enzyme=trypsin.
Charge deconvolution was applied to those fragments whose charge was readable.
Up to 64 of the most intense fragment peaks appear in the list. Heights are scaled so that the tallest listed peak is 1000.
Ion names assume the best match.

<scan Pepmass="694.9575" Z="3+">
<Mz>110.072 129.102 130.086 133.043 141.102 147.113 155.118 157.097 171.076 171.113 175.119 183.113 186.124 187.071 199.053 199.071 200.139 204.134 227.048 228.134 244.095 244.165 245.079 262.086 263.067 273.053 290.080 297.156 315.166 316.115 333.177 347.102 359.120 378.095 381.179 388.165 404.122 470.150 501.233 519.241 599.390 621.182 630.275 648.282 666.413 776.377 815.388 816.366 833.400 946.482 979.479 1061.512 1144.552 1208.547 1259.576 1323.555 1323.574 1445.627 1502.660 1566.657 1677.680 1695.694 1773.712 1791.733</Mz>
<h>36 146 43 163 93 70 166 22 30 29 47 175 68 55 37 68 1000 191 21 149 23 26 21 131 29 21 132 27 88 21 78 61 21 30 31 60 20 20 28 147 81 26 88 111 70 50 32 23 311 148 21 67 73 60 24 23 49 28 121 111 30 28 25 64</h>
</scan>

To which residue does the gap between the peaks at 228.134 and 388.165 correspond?
A gap of 160.031 fits cysteine (C) with carbamidomethylation, residue mass 160.031.

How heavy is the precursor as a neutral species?
Subtract 1.00728 from the m/z and multiply the result by 3: 2081.851 Da.

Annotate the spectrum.
147.11 -> y1 +K; 204.13 -> y2 +G; 333.18 -> y3 +E; 519.24 -> y5 +GE; 648.28 -> y6 +E; 776.38 -> y7 +K; 833.40 -> y8 +G; 946.48 -> y9 +I; 1061.51 -> y10 +D; 1208.55 -> y11 +M[+15.9949]; 1323.57 -> y12 +D; 1566.66 -> y15 +GGE; 1695.69 -> y16 +E; 228.13 -> b2 +NI; 388.17 -> b3 +C[+57.0215]; 129.10 -> y1-H2O; 130.09 -> y1-NH3; 186.12 -> y2-H2O; 315.17 -> y3-H2O; 501.23 -> y5-H2O; 630.28 -> y6-H2O; 815.39 -> y8-H2O; 816.37 -> y8-NH3; 1144.55 -> y11-CH4SO; 1259.58 -> y12-CH4SO; 1502.66 -> y15-CH4SO; 1677.68 -> y16-H2O; 1791.73 -> y17-CH4SO; 200.14 -> a2; 171.11 -> int IG; 187.07 -> int EG; 244.10 -> int EGG; 245.08 -> int ED; 262.09 -> int C[+57.0215]E-CO; 263.07 -> int DM[+15.9949]; 290.08 -> int C[+57.0215]E; 316.12 -> int EGE; 347.10 -> int C[+57.0215]EG; 359.12 -> int GGED; 378.10 -> int DM[+15.9949]D; 404.12 -> int C[+57.0215]EGG; 133.04 -> imm. C(cam)

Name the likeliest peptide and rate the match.
  NIC[+57.0215]EGGEDM[+15.9949]DIGKEGEEGK, probability 0.99

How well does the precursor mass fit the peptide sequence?
The error is -0.5 ppm relative to the theoretical m/z of 694.9579.

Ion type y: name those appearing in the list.
y1, y2, y3, y5, y6, y7, y8, y9, y10, y11, y12, y15 and y16.

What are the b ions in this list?
b2 and b3.

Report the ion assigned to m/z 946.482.
The signal at m/z 946.482 corresponds to y9, namely the last 9 residues (IGKEGEEGK), charge 1+.